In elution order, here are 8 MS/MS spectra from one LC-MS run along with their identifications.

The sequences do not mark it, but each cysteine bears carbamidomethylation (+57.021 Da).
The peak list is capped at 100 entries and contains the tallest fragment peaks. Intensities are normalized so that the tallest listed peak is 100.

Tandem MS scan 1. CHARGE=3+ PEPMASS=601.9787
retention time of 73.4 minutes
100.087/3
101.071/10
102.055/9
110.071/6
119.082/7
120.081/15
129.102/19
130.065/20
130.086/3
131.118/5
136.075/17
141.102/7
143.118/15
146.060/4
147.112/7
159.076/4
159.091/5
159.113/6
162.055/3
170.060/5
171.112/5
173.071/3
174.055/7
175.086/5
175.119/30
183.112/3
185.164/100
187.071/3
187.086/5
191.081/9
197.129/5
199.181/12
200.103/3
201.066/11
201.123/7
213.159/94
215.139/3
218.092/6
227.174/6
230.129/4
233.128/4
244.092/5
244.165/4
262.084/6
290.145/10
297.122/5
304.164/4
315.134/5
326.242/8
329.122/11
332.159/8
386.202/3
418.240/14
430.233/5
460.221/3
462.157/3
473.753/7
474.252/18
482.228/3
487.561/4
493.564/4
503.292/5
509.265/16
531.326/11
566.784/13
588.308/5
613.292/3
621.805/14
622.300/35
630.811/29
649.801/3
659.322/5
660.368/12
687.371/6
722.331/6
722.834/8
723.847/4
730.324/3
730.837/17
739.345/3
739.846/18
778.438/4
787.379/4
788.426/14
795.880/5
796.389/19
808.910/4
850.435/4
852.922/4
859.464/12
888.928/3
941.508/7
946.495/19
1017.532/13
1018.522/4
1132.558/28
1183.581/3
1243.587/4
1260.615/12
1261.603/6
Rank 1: VLLW[+31.9898]QDASAQEIKDR [good]
What each peak is: {"101.071": "imm. Q", "102.055": "imm. E", "159.076": "int. AS", "159.091": "imm. W", "175.119": "y1", "185.164": "a2", "187.071": "int. DA", "199.181": "int. LL-CO", "200.103": "int. AQ", "213.159": "b2", "227.174": "int. LL", "244.092": "int. QD", "290.145": "y2", "304.164": "int. LW[+31.9898]-CO", "326.242": "b3", "332.159": "int. LW[+31.9898]", "386.202": "y6-NH3^2", "418.240": "y3", "430.233": "y7^2", "460.221": "int. LW[+31.9898]Q", "473.753": "y8^2", "493.564": "y12^3", "509.265": "y9^2", "531.326": "y4", "566.784": "y10^2", "621.805": "y11-H2O^2", "622.300": "y11-NH3^2", "630.811": "y11^2", "660.368": "y5", "730.837": "y12-H2O^2", "739.846": "y12^2", "787.379": "y13-H2O^2", "788.426": "y6", "796.389": "y13^2", "852.922": "y14^2", "859.464": "y7", "946.495": "y8", "1017.532": "y9", "1132.558": "y10", "1243.587": "y11-NH3", "1260.615": "y11"}

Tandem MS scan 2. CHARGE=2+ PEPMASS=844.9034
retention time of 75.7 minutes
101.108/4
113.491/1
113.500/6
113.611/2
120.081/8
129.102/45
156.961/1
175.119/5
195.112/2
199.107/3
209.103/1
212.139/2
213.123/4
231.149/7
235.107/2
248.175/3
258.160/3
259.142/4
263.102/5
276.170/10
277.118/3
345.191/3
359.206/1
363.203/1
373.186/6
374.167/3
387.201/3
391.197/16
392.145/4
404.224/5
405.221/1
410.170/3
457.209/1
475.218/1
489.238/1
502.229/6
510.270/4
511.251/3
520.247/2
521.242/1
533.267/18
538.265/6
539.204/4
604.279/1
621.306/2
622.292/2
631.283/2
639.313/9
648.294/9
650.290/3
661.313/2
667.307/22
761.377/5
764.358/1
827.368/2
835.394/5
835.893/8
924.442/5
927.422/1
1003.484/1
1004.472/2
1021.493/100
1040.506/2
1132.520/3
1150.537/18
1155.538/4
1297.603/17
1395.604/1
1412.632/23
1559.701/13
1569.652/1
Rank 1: KFDFEPYIDEQTR picked at isotope +1 [firm]
What each peak is: {"101.108": "a1", "120.081": "imm. F", "175.119": "y1", "235.107": "int. FD-CO", "248.175": "a2", "258.160": "b2-H2O", "259.142": "b2-NH3", "263.102": "int. FD", "276.170": "b2", "277.118": "int. FE", "363.203": "a3", "373.186": "b3-H2O", "374.167": "b3-NH3", "387.201": "y3-NH3", "391.197": "b3", "392.145": "int. DFE", "404.224": "y3", "410.170": "int. FDF", "510.270": "a4", "511.251": "y8^2", "521.242": "b4-NH3", "533.267": "y4", "538.265": "b4", "639.313": "a5", "648.294": "y5", "667.307": "b5", "761.377": "y6", "764.358": "b6", "835.394": "precursor-H2O^2", "835.893": "precursor-NH3^2", "924.442": "y7", "927.422": "b7", "1003.484": "y8-H2O", "1004.472": "y8-NH3", "1021.493": "y8", "1040.506": "b8", "1132.520": "y9-H2O", "1150.537": "y9", "1155.538": "b9", "1297.603": "y10", "1395.604": "b11-NH3", "1412.632": "b11", "1559.701": "y12"}

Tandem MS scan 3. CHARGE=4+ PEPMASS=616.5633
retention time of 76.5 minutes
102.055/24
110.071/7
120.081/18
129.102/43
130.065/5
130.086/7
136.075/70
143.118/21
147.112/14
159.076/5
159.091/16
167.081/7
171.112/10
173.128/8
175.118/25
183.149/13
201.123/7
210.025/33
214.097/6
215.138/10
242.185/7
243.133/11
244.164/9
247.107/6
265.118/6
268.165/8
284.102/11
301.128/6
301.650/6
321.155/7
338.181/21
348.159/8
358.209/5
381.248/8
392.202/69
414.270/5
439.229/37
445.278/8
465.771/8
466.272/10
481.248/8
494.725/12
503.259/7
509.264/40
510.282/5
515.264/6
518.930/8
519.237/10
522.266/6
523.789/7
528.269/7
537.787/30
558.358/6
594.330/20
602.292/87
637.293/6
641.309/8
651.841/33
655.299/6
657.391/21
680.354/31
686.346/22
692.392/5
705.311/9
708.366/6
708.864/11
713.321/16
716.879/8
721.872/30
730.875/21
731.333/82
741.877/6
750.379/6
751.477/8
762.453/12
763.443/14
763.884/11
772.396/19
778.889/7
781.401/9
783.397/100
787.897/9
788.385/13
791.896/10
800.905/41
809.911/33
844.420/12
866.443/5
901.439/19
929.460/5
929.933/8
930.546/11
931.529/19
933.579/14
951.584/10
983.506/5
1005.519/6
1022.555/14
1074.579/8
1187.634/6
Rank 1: VGDHLDRPALIDGTTGLEYTYR picked at isotope +1 [firm]
What each peak is: {"102.055": "imm. E", "110.071": "imm. H", "129.102": "a2", "136.075": "imm. Y", "143.118": "int. GL-CO", "159.076": "int. GT", "171.112": "int. GL", "175.118": "y1", "215.138": "int. LE-CO", "243.133": "int. LE", "247.107": "int. YT-H2O", "265.118": "int. YT", "301.650": "y4^2", "321.155": "y2-NH3", "338.181": "y2", "439.229": "y3", "481.248": "b9^2", "522.266": "b5", "537.787": "b10^2", "594.330": "b11^2", "602.292": "y4", "637.293": "b6", "651.841": "b12^2", "680.354": "b13^2", "713.321": "y5-H2O", "721.872": "b14-H2O^2", "730.875": "b14^2", "731.333": "y5", "772.396": "b15-H2O^2", "781.401": "b15^2", "788.385": "y21^3", "800.905": "b16-H2O^2", "809.911": "b16^2", "844.420": "y6", "901.439": "y7"}

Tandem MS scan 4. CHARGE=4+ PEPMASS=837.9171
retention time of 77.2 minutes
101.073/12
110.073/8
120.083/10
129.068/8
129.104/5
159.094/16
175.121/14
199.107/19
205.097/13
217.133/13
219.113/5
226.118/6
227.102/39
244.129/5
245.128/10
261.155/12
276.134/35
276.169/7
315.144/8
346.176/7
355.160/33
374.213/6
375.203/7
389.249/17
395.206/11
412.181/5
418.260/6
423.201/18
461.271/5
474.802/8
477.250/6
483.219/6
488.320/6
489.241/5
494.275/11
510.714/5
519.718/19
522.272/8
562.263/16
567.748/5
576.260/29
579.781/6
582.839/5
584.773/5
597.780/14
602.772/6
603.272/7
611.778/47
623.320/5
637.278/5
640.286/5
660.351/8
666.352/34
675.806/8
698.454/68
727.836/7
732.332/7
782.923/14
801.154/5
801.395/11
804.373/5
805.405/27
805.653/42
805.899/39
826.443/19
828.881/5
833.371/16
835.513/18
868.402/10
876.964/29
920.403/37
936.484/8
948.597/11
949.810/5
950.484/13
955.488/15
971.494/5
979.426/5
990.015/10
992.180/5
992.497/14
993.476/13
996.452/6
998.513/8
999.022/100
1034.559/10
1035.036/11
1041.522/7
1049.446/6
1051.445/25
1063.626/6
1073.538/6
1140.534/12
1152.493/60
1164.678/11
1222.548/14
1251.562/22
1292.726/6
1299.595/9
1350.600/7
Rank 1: GAPEQGPTGHSM[+15.9949]LAPFTSGSQQTDLHPLVITR picked at isotope +2 [good] / GAPEQGPTGH[+15.9949]SMLAPFTSGSQQTDLHPLVITR picked at isotope +2 [speculative]
What each peak is for the leading candidate: {"110.073": "imm. H", "120.083": "imm. F", "129.068": "b2", "175.121": "y1", "226.118": "b3", "276.169": "y2", "346.176": "int. PFT", "355.160": "b4", "389.249": "y3", "412.181": "int. PEQG", "418.260": "y7^2", "474.802": "y8^2", "483.219": "b5", "488.320": "y4", "582.839": "y10^2", "640.286": "b13^2", "666.352": "y18^3", "675.806": "b14^2", "698.454": "y6", "782.923": "y14^2", "805.405": "y30^4", "805.653": "y30^4 iso1", "805.899": "y30^4 iso2", "826.443": "y15^2", "835.513": "y7", "876.964": "y16^2", "936.484": "y26^3", "948.597": "y8", "950.484": "y17^2", "955.488": "y27^3", "990.015": "y18-H2O^2", "999.022": "y18^2", "1063.626": "y9", "1073.538": "y30^3", "1164.678": "y10", "1292.726": "y11", "1350.600": "b14"}

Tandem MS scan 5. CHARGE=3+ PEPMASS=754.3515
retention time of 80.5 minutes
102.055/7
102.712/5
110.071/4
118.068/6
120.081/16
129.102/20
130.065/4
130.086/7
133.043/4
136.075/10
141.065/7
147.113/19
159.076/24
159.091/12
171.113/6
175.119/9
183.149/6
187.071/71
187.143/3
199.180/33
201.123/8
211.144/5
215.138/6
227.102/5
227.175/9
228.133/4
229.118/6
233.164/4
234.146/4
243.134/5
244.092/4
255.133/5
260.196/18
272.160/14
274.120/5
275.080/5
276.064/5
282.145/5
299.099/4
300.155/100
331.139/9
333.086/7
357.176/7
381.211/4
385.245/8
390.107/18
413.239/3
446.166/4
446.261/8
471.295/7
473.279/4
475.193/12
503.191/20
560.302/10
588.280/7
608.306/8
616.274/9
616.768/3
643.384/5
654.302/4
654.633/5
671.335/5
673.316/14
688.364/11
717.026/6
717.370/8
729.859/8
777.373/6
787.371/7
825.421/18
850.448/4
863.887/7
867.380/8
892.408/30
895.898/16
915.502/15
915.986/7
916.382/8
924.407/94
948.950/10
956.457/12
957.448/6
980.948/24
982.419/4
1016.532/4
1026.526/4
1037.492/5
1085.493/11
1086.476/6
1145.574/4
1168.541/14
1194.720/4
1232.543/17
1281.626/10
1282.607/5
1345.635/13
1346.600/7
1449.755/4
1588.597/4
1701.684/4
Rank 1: GELIGGCDIIM[+15.9949]EMHQNGELK picked at isotope +1 [firm]
What each peak is: {"102.055": "imm. E", "110.071": "imm. H", "129.102": "y1-H2O", "130.086": "y1-NH3", "133.043": "imm. C(cam)", "147.113": "y1", "159.076": "a2", "171.113": "int. IG", "187.071": "b2", "199.180": "int. LI-CO", "201.123": "int. DI-CO", "215.138": "int. EL-CO", "227.175": "int. LI", "228.133": "int. IGG", "229.118": "int. DI", "243.134": "int. EL", "260.196": "y2", "272.160": "a3", "275.080": "int. GGC", "276.064": "int. CD", "282.145": "b3-H2O", "300.155": "b3", "333.086": "int. GCD", "385.245": "a4", "390.107": "int. GGCD", "413.239": "b4", "446.166": "int. GCDI", "446.261": "y4", "560.302": "y5", "616.768": "y10^2", "654.302": "y17^3", "654.633": "y17^3 iso1", "671.335": "y6-NH3", "673.316": "y11^2", "688.364": "y6", "729.859": "y12^2", "787.371": "y13^2", "825.421": "y7", "867.380": "y14^2", "892.408": "y16-CH4SO^2", "895.898": "y15^2", "924.407": "y16^2", "948.950": "y17-CH4SO^2", "956.457": "y8", "980.948": "y17^2", "1037.492": "y18^2", "1085.493": "y9", "1168.541": "y10-CH4SO", "1232.543": "y10", "1281.626": "y11-CH4SO", "1345.635": "y11"}

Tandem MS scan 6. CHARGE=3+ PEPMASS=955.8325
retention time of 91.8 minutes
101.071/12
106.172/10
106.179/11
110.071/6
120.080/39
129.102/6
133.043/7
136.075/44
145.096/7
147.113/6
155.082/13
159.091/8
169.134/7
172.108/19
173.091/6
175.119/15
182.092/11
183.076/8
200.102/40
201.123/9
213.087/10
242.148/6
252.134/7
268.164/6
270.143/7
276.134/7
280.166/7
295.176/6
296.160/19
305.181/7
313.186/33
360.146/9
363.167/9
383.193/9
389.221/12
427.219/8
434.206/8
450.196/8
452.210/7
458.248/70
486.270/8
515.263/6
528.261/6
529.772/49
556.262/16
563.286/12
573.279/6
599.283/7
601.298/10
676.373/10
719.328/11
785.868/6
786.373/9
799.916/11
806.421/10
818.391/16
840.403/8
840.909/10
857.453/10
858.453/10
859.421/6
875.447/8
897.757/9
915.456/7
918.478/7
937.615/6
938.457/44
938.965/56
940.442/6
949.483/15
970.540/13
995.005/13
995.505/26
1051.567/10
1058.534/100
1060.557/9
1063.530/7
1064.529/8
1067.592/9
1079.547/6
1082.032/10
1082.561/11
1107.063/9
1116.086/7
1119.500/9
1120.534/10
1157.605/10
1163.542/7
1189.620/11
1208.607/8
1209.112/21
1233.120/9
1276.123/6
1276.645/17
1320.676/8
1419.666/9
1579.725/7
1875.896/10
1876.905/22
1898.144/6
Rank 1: QAISSFQLLPVTEEYVPPYKDPWR picked at isotope +2 [firm]
What each peak is: {"101.071": "a1", "120.080": "imm. F", "136.075": "imm. Y", "159.091": "imm. W", "172.108": "a2", "175.119": "y1", "182.092": "b2-H2O", "183.076": "b2-NH3", "200.102": "b2", "201.123": "int. IS", "213.087": "int. DP", "242.148": "int. QL", "276.134": "int. FQ", "295.176": "b3-H2O", "296.160": "b3-NH3", "313.186": "b3", "363.167": "int. SFQ", "383.193": "b4-NH3", "427.219": "int. PVTE", "450.196": "int. SSFQ", "458.248": "y3", "486.270": "int. PPYK", "529.772": "y8^2", "556.262": "int. PVTEE", "573.279": "y4", "601.298": "int. PPYKD", "840.403": "y13^2", "840.909": "y13^2 iso1", "857.453": "b8-H2O", "858.453": "b8-H2O iso1", "875.447": "b8", "938.457": "y15^2", "938.965": "y15^2 iso1", "949.483": "precursor-NH3^3", "970.540": "b9-H2O", "995.005": "y16^2", "995.505": "y16^2 iso1", "1051.567": "y17^2", "1058.534": "y8", "1067.592": "b10-H2O", "1107.063": "y18-NH3^2", "1157.605": "y9", "1276.123": "y21^2", "1320.676": "y10", "1875.896": "y15", "1876.905": "y15 iso1"}

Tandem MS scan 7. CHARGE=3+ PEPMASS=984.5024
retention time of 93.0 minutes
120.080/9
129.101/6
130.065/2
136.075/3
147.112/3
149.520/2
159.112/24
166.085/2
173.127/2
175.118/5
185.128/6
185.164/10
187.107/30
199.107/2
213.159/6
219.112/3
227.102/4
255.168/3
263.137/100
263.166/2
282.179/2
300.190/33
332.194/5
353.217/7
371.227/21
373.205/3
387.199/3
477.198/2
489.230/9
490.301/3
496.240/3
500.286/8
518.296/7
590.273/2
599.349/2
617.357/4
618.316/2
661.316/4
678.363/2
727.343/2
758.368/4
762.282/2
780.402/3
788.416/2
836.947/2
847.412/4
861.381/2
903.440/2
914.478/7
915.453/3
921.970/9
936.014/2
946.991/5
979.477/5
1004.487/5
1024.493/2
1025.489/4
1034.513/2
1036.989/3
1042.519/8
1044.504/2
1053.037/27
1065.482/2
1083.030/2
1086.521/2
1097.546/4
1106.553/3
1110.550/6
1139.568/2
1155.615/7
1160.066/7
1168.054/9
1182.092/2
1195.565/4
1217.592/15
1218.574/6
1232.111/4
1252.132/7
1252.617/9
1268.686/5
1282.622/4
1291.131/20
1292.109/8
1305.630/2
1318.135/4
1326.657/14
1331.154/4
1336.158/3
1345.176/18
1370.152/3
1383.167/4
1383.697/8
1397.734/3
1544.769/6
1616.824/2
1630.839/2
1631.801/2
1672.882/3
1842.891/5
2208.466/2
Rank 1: SVIAFVDDPDGYKFELIQRPATPEPF [firm]
What each peak is: {"120.080": "imm. F", "136.075": "imm. Y", "159.112": "a2", "166.085": "y1", "185.128": "int. IA", "185.164": "int. VI-CO", "187.107": "b2", "199.107": "int. TP", "213.159": "int. VI", "219.112": "int. AF", "227.102": "int. PE", "263.137": "y2", "282.179": "b3-H2O", "300.190": "b3", "332.194": "int. IAF", "353.217": "b4-H2O", "371.227": "b4", "477.198": "int. FVDD", "489.230": "y4", "490.301": "a5", "496.240": "int. PATPE", "500.286": "b5-H2O", "518.296": "b5", "590.273": "y5", "599.349": "b6-H2O", "617.357": "b6", "661.316": "y6", "758.368": "y7", "836.947": "y14^2", "847.412": "b8", "914.478": "y8", "946.991": "y16^2", "1004.487": "y17^2", "1025.489": "y9-NH3", "1042.519": "y9", "1044.504": "y18-NH3^2", "1053.037": "y18^2", "1097.546": "b19^2", "1110.550": "y19^2", "1155.615": "y10", "1168.054": "y20^2", "1217.592": "y21^2", "1232.111": "b22^2", "1268.686": "y11", "1282.622": "y22-NH3^2", "1291.131": "y22^2", "1318.135": "y23-NH3^2", "1326.657": "y23^2", "1336.158": "b24-H2O^2", "1345.176": "b24^2", "1383.167": "y24^2", "1397.734": "y12", "1672.882": "y14"}

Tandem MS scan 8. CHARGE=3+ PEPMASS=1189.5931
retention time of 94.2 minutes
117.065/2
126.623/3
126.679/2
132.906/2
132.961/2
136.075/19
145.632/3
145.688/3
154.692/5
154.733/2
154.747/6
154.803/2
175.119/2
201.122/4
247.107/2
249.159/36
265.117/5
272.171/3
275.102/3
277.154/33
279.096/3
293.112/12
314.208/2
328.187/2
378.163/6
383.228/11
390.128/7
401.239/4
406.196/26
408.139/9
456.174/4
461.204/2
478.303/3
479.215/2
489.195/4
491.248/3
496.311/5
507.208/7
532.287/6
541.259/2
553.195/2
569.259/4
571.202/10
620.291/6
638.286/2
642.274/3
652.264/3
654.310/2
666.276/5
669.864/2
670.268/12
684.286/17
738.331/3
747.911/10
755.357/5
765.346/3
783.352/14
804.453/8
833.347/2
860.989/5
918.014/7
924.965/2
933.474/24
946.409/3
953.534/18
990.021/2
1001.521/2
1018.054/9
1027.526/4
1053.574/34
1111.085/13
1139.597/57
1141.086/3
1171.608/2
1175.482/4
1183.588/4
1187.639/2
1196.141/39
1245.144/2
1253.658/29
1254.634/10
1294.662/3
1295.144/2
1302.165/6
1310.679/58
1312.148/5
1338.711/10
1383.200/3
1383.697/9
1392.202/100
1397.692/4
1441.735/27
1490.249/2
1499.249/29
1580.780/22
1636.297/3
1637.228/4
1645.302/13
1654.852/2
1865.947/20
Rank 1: IYEYDVYNDLGDAEANILRPTLGGPGNIPYPR picked at isotope +1 [firm]
What each peak is: {"136.075": "imm. Y", "175.119": "y1", "249.159": "a2", "265.117": "int. YE-CO", "272.171": "y2", "275.102": "int. YE-H2O", "277.154": "b2", "279.096": "int. YD", "293.112": "int. YE", "378.163": "int. YDV", "390.128": "int. EYD-H2O", "406.196": "b3", "408.139": "int. EYD", "456.174": "int. YEY", "507.208": "int. EYDV", "532.287": "y4", "569.259": "b4", "571.202": "int. YEYD", "666.276": "b5-H2O", "669.864": "y13^2", "684.286": "b5", "747.911": "y14^2", "755.357": "a6", "765.346": "b6-H2O", "783.352": "b6", "804.453": "y15^2", "860.989": "y16^2", "918.014": "y17^2", "946.409": "b7", "953.534": "y18^2", "1018.054": "y19^2", "1027.526": "y10", "1053.574": "y20^2", "1111.085": "y21^2", "1139.597": "y22^2", "1175.482": "b9", "1183.588": "precursor-NH3^3", "1196.141": "y23^2", "1245.144": "y24-NH3^2", "1253.658": "y24^2", "1302.165": "y25-NH3^2", "1310.679": "y25^2", "1338.711": "y13", "1383.200": "y26-H2O^2", "1383.697": "y26-NH3^2", "1392.202": "y26^2", "1441.735": "y27^2", "1490.249": "y28-H2O^2", "1499.249": "y28^2", "1580.780": "y29^2", "1636.297": "y30-H2O^2", "1645.302": "y30^2"}

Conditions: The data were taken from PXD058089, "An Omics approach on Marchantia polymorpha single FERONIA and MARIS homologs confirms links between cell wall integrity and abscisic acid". The sample was taken from Marchantia polymorpha. The sample: run type: fraction series; material: thallus with rhizoids; pooled conditions: Tak-1, Tak-2, Mpfer-1, Mpmri-1; extract: strong cation exchange fractionation; fraction: SCX fraction 8. Cleaved with trypsin. Fragment spectra were generated by HCD and measured on Q Exactive Plus.